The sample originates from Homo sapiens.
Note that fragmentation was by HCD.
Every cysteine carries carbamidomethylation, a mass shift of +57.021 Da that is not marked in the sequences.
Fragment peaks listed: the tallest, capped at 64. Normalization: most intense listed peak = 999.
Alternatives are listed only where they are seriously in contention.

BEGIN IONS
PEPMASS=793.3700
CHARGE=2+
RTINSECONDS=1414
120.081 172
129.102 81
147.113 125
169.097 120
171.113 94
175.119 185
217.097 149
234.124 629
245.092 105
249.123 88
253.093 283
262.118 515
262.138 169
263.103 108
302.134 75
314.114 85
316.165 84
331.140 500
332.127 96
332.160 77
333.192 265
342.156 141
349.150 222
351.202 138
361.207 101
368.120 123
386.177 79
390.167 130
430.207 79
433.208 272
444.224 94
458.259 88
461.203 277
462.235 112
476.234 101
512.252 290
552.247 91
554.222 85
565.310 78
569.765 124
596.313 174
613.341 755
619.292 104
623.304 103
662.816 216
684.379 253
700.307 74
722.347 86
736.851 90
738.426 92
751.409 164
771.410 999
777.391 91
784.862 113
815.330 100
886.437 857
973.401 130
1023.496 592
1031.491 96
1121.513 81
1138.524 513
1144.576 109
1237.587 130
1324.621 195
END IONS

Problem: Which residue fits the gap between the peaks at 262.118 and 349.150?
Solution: A difference of 87.032 is observed; it matches serine (S), residue mass 87.032.

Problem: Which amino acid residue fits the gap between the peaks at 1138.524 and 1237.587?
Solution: The residue matching the gap of 99.063 is valine (V), residue mass 99.068.

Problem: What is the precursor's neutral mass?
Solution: 1584.725 Da, i.e. (m/z − 1.00728) × 2.

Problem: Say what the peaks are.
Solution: 175.12 is y1, 613.34 is y5, 684.38 is y6, 771.41 is y7, 886.44 is y8, 1023.50 is y9, 512.25 is y9^2, 1138.52 is y10, 569.77 is y10^2, 1237.59 is y11, 1324.62 is y12, 662.82 is y12^2, 262.12 is b2, 349.15 is b3, 700.31 is b6, 815.33 is b7, 973.40 is b9, 386.18 is y3-NH3, 596.31 is y5-NH3, 245.09 is b2-NH3, 331.14 is b3-H2O, 332.13 is b3-NH3, 430.21 is b4-H2O, 234.12 is a2, 784.86 is parent-NH3^2, 169.10 is internal-AP, 253.09 is internal-DH, 302.13 is internal-SVD, 368.12 is internal-DHD, 120.08 is immonium F

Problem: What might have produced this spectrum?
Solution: NFSVDHDSAPLNNR (prob. 99%)

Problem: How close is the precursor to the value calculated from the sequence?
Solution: Expected m/z 793.3713; deviation -1.7 ppm.

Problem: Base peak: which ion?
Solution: The ion y7 gives the peak at m/z 771.410; it corresponds to the last 7 residues (SAPLNNR), charge 1+.

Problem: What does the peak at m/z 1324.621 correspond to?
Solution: The signal at m/z 1324.621 is annotated y12: the last 12 residues (SVDHDSAPLNNR), charge 1+.